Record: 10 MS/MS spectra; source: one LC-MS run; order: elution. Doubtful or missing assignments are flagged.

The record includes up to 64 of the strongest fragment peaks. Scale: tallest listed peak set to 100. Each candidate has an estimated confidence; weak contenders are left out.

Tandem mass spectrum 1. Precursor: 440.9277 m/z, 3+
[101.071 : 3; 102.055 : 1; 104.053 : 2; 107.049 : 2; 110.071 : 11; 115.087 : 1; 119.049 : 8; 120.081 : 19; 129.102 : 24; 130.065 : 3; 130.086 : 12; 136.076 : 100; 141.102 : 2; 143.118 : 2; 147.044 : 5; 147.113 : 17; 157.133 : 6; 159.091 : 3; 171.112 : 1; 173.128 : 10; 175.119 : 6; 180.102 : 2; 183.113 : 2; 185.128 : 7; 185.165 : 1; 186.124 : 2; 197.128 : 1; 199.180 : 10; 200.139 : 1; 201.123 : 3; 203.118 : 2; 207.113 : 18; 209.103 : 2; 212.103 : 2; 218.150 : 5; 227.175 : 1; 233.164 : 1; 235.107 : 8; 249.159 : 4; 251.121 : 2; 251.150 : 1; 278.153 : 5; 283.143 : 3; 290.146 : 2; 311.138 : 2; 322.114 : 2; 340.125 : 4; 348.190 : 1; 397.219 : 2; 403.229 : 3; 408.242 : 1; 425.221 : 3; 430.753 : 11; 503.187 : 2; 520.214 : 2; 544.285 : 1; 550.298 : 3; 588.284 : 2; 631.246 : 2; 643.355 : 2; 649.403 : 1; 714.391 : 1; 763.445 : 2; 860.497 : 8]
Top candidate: YALIPNK(+57.02)FVAK, more likely than not, 70%; or other, less likely, 30%
Interpreted peaks:
- 120.081: imm(F)
- 129.102: y1-H2O
- 130.086: y1-NH3
- 136.076: imm(Y)
- 143.118: internal VA-CO
- 147.113: y1
- 157.133: internal AL-CO
- 171.112: internal VA
- 185.128: internal AL
- 199.180: internal LI-CO
- 200.139: y2-H2O
- 201.123: y2-NH3
- 207.113: a2
- 212.103: internal PN
- 218.150: y2
- 227.175: internal LI
- 235.107: b2
- 348.190: b3
- 397.219: internal PNK(+57.02)
- 430.753: y7 2+
- 544.285: internal PNK(+57.02)F
- 643.355: internal PNK(+57.02)FV
- 649.403: y5
- 714.391: internal PNK(+57.02)FVA
- 763.445: y6
- 860.497: y7

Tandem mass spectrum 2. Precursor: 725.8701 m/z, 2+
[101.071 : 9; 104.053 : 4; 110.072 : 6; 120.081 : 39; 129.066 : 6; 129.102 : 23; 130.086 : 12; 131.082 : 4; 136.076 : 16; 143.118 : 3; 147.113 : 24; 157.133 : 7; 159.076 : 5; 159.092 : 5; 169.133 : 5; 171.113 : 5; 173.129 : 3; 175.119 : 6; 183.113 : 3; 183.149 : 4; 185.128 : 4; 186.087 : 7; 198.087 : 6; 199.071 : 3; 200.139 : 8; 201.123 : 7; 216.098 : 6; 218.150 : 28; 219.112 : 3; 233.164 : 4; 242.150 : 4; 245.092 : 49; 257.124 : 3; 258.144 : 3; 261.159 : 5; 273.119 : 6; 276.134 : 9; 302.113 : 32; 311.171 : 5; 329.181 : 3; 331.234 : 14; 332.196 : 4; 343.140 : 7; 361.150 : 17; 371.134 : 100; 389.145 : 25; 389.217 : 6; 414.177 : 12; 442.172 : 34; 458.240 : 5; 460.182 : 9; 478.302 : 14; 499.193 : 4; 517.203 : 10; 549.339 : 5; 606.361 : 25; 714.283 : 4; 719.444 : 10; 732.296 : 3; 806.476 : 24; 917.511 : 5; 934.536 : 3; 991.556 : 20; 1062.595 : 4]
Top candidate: FN(-17.03)GSAGQSLGAFLAK, more likely than not, 75%; or other, less likely, 25%
Interpreted peaks:
- 101.071: imm(Q)
- 120.081: imm(F)
- 129.066: internal AG
- 129.102: y1-H2O
- 130.086: y1-NH3
- 131.082: internal SA-CO
- 143.118: internal LG-CO
- 147.113: y1
- 157.133: internal LA-CO
- 159.076: internal SA
- 171.113: internal LG
- 185.128: internal LA
- 186.087: internal GQ
- 198.087: internal QS-H2O
- 200.139: y2-H2O
- 201.123: y2-NH3
- 216.098: internal QS
- 218.150: y2
- 219.112: internal AF
- 233.164: internal FL-CO
- 242.150: internal LGA
- 245.092: b2
- 257.124: internal AGQ
- 258.144: internal SLG
- 261.159: internal FL
- 273.119: internal GQS
- 276.134: internal GAF
- 302.113: b3
- 311.171: internal QSL-H2O
- 329.181: internal QSL
- 331.234: y3
- 332.196: internal AFL
- 361.150: a4
- 371.134: b4-H2O
- 389.145: b4
- 389.217: internal LGAF
- 442.172: b5-H2O
- 460.182: b5
- 478.302: y4
- 499.193: b6-H2O
- 517.203: b6
- 549.339: y5
- 606.361: y6
- 714.283: b8-H2O
- 719.444: y7
- 732.296: b8
- 806.476: y8
- 917.511: y9-NH3
- 934.536: y9
- 991.556: y10
- 1062.595: y11

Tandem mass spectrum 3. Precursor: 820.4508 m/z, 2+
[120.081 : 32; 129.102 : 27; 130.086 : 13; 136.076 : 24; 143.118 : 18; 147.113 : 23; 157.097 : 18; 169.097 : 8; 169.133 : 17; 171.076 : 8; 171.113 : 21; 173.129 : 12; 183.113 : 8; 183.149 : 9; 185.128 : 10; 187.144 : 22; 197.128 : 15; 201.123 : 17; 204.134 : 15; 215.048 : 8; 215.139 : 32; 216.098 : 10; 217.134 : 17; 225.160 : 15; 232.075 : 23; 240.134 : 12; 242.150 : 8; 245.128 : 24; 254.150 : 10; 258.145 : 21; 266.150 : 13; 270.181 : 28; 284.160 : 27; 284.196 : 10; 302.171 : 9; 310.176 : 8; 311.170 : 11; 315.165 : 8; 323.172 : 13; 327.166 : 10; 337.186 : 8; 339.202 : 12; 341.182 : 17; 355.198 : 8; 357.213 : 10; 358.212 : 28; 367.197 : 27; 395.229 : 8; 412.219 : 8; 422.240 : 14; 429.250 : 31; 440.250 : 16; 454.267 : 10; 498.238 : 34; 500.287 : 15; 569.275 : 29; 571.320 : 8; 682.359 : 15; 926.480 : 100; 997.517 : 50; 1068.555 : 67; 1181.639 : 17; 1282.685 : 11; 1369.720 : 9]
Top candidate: VGLSTLAAPFLAMGYK picked at isotope +1, almost certain, 99%
Interpreted peaks:
- 120.081: imm(F)
- 129.102: a2
- 130.086: y1-NH3
- 136.076: imm(Y)
- 143.118: internal GL-CO
- 147.113: y1
- 157.097: b2
- 169.097: internal AP
- 171.113: internal GL
- 173.129: internal LS-CO
- 183.113: internal LS-H2O
- 185.128: internal LA
- 187.144: internal TL-CO
- 197.128: internal TL-H2O
- 201.123: internal LS
- 215.139: internal TL
- 217.134: internal PF-CO
- 240.134: internal AAP
- 245.128: internal PF
- 258.145: internal GLS
- 270.181: b3
- 284.160: internal LST-H2O
- 302.171: internal LST
- 310.176: y2
- 339.202: b4-H2O
- 357.213: b4
- 358.212: internal PFL
- 367.197: y3
- 429.250: internal APFL
- 440.250: b5-H2O
- 498.238: y4
- 569.275: y5
- 682.359: y6
- 926.480: y8
- 997.517: y9
- 1068.555: y10
- 1181.639: y11
- 1282.685: y12
- 1369.720: y13

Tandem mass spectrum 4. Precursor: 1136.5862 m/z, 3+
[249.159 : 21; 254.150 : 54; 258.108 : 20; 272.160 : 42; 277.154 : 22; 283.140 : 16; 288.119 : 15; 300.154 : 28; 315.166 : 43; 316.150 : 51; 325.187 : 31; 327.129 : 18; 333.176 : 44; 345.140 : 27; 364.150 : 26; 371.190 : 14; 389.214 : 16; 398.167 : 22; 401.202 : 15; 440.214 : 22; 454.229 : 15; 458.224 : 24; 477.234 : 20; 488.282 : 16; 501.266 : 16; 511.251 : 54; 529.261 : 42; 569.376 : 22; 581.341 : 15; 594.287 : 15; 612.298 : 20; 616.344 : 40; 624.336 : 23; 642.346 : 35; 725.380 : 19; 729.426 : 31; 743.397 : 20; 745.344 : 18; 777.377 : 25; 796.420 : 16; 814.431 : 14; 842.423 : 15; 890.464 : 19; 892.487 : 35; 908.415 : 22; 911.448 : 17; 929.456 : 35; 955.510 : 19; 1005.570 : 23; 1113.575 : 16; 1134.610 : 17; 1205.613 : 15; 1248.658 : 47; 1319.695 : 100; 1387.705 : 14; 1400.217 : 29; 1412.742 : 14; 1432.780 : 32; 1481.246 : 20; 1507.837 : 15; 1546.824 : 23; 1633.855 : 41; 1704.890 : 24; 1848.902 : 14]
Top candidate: ALSAGELTADLAGNKPALTTSAMGDKIAEYILNS picked at isotope +1, highly likely, 90%
Interpreted peaks:
- 254.150: b3-H2O
- 258.108: internal AGE
- 272.160: b3
- 288.119: internal TAD
- 300.154: internal GEL
- 315.166: y3-H2O
- 316.150: y3-NH3
- 325.187: b4-H2O
- 333.176: y3
- 345.140: internal SAGE
- 364.150: internal AEY
- 371.190: internal AGEL
- 401.202: internal GELT
- 477.234: internal IAEY
- 501.266: a6
- 511.251: b6-H2O
- 529.261: b6
- 624.336: b7-H2O
- 642.346: b7
- 725.380: b8-H2O
- 743.397: b8
- 796.420: b9-H2O
- 814.431: b9
- 911.448: b10-H2O
- 929.456: b10
- 1113.575: b12
- 1205.613: y11-NH3
- 1412.742: b15
- 1481.246: b30 2+

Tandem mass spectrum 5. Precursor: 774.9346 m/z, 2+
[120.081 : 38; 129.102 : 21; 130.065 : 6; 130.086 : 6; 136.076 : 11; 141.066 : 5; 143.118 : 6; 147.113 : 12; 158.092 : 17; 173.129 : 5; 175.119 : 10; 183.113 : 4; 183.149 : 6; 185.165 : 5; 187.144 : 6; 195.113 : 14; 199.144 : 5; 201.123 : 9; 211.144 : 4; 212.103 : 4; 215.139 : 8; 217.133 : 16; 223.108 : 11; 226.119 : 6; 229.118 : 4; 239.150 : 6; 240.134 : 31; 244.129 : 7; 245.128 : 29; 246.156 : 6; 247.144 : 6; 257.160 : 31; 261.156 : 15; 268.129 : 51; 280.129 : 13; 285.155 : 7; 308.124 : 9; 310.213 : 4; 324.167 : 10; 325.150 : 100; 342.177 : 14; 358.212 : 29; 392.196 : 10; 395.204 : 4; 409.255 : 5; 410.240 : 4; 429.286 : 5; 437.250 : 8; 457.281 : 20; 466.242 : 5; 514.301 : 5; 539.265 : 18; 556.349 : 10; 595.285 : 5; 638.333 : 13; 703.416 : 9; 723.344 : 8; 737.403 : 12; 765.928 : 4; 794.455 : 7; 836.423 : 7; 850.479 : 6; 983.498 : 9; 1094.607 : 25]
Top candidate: (+57.02)-QVGIPFIVVFMNK, about even, 40%; or other, about even, 60%
Interpreted peaks:
- 120.081: imm(F)
- 129.102: y1-H2O
- 130.086: y1-NH3
- 147.113: y1
- 158.092: a1
- 183.149: internal IP-CO
- 199.144: internal VV
- 211.144: internal IP
- 217.133: internal PF-CO
- 244.129: y2-NH3
- 245.128: internal PF
- 247.144: internal VF
- 257.160: a2
- 261.156: y2
- 268.129: b2-NH3
- 285.155: b2
- 324.167: b3-H2O
- 325.150: b3-NH3
- 342.177: b3
- 358.212: internal IPF
- 392.196: y3
- 437.250: b4-H2O
- 457.281: internal PFIV
- 539.265: y4
- 556.349: internal PFIVV
- 638.333: y5
- 703.416: internal PFIVVF
- 737.403: y6
- 765.928: p-H2O 2+
- 794.455: b7-H2O
- 850.479: y7
- 1094.607: y9

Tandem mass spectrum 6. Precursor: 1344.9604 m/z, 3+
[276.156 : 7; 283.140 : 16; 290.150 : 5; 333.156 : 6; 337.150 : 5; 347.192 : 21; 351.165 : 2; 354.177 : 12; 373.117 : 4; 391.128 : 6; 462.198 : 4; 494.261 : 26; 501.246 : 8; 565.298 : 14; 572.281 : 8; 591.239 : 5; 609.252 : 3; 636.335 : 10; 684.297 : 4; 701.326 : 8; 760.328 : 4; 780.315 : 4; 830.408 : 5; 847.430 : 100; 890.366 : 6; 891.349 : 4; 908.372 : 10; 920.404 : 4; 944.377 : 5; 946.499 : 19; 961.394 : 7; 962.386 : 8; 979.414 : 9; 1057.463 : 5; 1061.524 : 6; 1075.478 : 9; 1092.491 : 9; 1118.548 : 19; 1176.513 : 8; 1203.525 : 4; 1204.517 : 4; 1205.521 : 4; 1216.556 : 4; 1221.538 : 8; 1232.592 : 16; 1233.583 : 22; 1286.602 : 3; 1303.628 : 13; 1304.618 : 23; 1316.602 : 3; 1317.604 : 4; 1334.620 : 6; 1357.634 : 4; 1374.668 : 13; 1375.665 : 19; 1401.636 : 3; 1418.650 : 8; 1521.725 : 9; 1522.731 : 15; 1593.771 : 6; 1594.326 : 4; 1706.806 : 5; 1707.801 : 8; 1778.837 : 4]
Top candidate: ASGYTEGNQAIEITSEVC(+57.02)TELANAFAANGDVPNAAFAEK picked at isotope +2, about even, 60%; or ASGYTEGNQAIEITSEVC(+57.02)TELAN(+0.98)AFAANGDVPNAAFAEK picked at isotope +1, less likely, 20%; or ASGYTEGNQAIEITSEVC(+57.02)TELANAFAAN(+0.98)GDVPNAAFAEK picked at isotope +1, less likely, 15%
Interpreted peaks (first sequence):
- 276.156: y2
- 283.140: internal PNA
- 290.150: internal AFA
- 333.156: internal NAF
- 347.192: y3
- 354.177: internal PNAA
- 373.117: internal C(+57.02)TE-H2O
- 391.128: internal C(+57.02)TE
- 462.198: b5-H2O
- 494.261: y4
- 501.246: internal PNAAF
- 565.298: y5
- 572.281: internal PNAAFA
- 591.239: b6-H2O
- 609.252: b6
- 636.335: y6
- 780.315: b8
- 830.408: y8-NH3
- 847.430: y8
- 890.366: b9-H2O
- 891.349: b9-NH3
- 908.372: b9
- 946.499: y9
- 961.394: b10-H2O
- 962.386: b10-NH3
- 979.414: b10
- 1061.524: y10
- 1075.478: b11-NH3
- 1092.491: b11
- 1118.548: y11
- 1203.525: b12-H2O
- 1204.517: b12-NH3
- 1205.521: b12-NH3 M+1
- 1221.538: b12
- 1232.592: y12
- 1286.602: y13-NH3
- 1303.628: y13
- 1316.602: b13-H2O
- 1317.604: b13-NH3
- 1334.620: b13
- 1357.634: y14-NH3
- 1374.668: y14
- 1375.665: y14 M+1
- 1418.650: b14-NH3
- 1521.725: y15
- 1522.731: y15 M+1
- 1706.806: y17
- 1707.801: y17 M+1

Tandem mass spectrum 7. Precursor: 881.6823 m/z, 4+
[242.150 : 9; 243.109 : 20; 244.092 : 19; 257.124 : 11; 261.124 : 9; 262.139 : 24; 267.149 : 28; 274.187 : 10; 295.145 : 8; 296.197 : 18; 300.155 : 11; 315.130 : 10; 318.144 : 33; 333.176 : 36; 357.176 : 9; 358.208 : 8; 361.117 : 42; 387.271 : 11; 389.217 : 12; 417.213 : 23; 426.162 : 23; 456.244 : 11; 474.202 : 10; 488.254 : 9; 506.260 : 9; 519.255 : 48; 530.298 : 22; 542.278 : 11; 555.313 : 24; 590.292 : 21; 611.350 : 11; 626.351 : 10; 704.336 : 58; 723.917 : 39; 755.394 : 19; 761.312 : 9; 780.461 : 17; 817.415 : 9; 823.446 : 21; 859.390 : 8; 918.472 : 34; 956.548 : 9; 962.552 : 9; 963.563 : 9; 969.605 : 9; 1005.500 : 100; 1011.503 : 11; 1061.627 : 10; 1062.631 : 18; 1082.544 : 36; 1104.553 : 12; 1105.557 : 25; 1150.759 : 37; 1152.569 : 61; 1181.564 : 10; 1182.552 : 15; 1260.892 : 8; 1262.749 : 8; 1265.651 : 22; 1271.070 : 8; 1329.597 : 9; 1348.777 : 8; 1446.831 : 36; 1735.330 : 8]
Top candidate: VVLNEAEQQAVNQQTLMNDMLFSTLNAWADK picked at isotope +2, highly likely, 85%; or other, less likely, 15%
Interpreted peaks:
- 243.109: internal NQ
- 244.092: internal NE
- 257.124: internal QQ
- 262.139: y2
- 315.130: internal NEA
- 333.176: y3
- 357.176: internal LNE
- 361.117: internal MND
- 456.244: internal VLNE
- 474.202: internal LMND
- 519.255: y4
- 555.313: b5
- 590.292: y5
- 626.351: b6
- 704.336: y6
- 755.394: b7
- 817.415: y7
- 918.472: y8
- 1005.500: y9
- 1011.503: b9
- 1082.544: b10
- 1152.569: y10
- 1265.651: y11

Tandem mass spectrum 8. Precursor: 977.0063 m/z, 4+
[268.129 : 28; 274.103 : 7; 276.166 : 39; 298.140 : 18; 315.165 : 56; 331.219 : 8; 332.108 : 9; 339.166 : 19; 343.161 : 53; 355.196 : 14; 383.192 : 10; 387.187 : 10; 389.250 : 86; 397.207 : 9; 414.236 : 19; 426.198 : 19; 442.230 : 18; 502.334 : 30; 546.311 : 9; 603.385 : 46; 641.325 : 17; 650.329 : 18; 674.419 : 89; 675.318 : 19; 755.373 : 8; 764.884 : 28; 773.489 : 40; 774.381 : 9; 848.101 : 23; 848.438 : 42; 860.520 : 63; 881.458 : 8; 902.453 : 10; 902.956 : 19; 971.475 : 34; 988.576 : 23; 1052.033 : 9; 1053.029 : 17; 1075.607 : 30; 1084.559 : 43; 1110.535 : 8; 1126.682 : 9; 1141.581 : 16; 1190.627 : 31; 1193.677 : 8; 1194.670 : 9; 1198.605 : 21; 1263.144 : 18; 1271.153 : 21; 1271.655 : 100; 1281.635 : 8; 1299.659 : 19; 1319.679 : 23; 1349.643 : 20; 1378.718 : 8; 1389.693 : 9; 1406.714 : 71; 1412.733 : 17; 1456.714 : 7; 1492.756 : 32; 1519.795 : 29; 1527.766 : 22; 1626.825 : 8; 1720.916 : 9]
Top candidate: AVADTLREDLGGTLDVSADITASLISEDSQSVATIITR picked at isotope +1, almost certain, 99%
Interpreted peaks:
- 274.103: internal SAD
- 276.166: y2
- 315.165: internal QSV
- 332.108: internal SED
- 339.166: b4-H2O
- 343.161: internal DLGG
- 387.187: internal VADT
- 389.250: y3
- 502.334: y4
- 603.385: y5
- 641.325: b13-H2O 2+
- 650.329: b13 2+
- 674.419: y6
- 755.373: b15-H2O 2+
- 773.489: y7
- 848.438: b17-H2O 2+
- 860.520: y8
- 971.475: b9
- 988.576: y9
- 1052.033: y20-NH3 2+
- 1075.607: y10
- 1084.559: b10
- 1141.581: b11
- 1190.627: y11
- 1198.605: b12
- 1271.655: a13
- 1281.635: b13-H2O
- 1299.659: b13
- 1319.679: y12
- 1389.693: y13-NH3
- 1406.714: y13
- 1412.733: b14
- 1519.795: y14
- 1527.766: b15
- 1626.825: b16

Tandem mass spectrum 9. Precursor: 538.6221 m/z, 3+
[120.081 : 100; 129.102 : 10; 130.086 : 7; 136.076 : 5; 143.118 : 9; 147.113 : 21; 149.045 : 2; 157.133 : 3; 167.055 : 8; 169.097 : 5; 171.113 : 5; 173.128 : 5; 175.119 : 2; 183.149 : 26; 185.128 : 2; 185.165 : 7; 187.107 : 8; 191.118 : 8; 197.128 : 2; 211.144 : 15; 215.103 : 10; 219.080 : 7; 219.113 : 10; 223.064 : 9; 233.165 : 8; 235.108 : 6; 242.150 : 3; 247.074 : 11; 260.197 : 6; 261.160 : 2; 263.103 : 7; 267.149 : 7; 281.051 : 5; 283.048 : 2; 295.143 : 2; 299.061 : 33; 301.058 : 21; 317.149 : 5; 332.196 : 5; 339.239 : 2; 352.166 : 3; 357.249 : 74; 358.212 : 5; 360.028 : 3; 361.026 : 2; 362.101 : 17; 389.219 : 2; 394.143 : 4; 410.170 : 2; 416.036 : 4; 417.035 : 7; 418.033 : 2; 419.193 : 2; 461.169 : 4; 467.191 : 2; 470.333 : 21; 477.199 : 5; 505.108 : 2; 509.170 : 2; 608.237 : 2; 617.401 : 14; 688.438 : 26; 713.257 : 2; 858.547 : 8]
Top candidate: VDMDFFGLAFLPIK picked at isotope +1, almost certain, 99%
Interpreted peaks:
- 120.081: imm(F)
- 129.102: y1-H2O
- 130.086: y1-NH3
- 143.118: internal GL-CO
- 147.113: y1
- 157.133: internal LA-CO
- 171.113: internal GL
- 183.149: internal LP-CO
- 185.128: internal LA
- 187.107: a2
- 191.118: internal AF-CO
- 211.144: internal LP
- 215.103: b2
- 219.080: internal DM-CO
- 219.113: internal AF
- 233.165: internal FL-CO
- 235.108: internal DF-CO
- 242.150: internal GLA
- 247.074: internal DM
- 260.197: y2
- 261.160: internal FL
- 263.103: internal DF
- 267.149: internal FF-CO
- 295.143: internal FF
- 332.196: internal LAF
- 339.239: y3-H2O
- 352.166: internal FFG
- 357.249: y3
- 358.212: internal FLP
- 362.101: internal DMD
- 389.219: internal FGLA
- 394.143: internal MDF
- 410.170: internal DFF
- 461.169: b4
- 467.191: internal DFFG
- 470.333: y4
- 509.170: internal DMDF
- 608.237: b5
- 617.401: y5
- 688.438: y6
- 858.547: y8

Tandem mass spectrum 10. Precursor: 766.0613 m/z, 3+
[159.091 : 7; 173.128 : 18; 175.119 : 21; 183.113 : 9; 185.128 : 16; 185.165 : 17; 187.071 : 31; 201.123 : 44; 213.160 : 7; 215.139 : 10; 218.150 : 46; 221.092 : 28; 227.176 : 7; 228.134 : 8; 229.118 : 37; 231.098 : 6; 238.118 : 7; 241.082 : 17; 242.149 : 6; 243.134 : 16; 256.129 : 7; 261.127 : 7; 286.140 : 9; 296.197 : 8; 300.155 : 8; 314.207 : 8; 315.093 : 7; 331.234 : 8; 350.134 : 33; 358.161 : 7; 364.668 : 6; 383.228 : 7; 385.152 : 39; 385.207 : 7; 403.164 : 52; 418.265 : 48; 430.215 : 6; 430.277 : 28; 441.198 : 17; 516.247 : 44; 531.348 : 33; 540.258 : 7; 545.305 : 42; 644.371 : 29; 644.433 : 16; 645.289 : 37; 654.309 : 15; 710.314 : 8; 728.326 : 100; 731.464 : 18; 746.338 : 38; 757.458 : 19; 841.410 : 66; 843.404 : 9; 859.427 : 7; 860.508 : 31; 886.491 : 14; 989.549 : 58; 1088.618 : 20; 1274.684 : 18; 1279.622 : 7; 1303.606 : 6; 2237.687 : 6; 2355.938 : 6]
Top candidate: (+57.02)-PTM(+15.99)IETLYGEVEESILSIAK, more likely than not, 75%; or other, less likely, 25%
Interpreted peaks:
- 185.128: internal IA
- 187.071: internal GE
- 201.123: y2-NH3
- 215.139: internal TL
- 218.150: y2
- 221.092: internal YG
- 227.176: internal IL
- 228.134: a2
- 229.118: internal EV
- 231.098: internal ET
- 238.118: b2-H2O
- 243.134: internal IE
- 256.129: b2
- 261.127: internal M(+15.99)I
- 286.140: internal GEV
- 314.207: y3-NH3
- 331.234: y3
- 350.134: internal YGE
- 358.161: internal EVE
- 385.152: b3-H2O
- 403.164: b3
- 418.265: y4
- 516.247: b4
- 531.348: y5
- 644.433: y6
- 645.289: b5
- 728.326: b6-H2O
- 731.464: y7
- 746.338: b6
- 841.410: b7-H2O
- 859.427: b7
- 860.508: y8
- 989.549: y9
- 1088.618: y10
- 1274.684: y12

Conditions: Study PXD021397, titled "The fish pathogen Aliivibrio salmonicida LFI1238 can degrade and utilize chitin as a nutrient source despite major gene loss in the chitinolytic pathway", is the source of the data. Origin (species): Aliivibrio salmonicida LFI1238. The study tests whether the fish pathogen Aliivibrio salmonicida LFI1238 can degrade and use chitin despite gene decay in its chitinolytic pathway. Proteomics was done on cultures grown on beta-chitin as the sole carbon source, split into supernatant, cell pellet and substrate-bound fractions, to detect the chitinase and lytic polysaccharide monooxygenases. Experimental condition: strain: LFI1238; medium: minimal medium with 1% beta-chitin as sole carbon source; time: mid-exponential phase. Digestion enzyme: trypsin. Instrument: Q Exactive; fragmentation: HCD.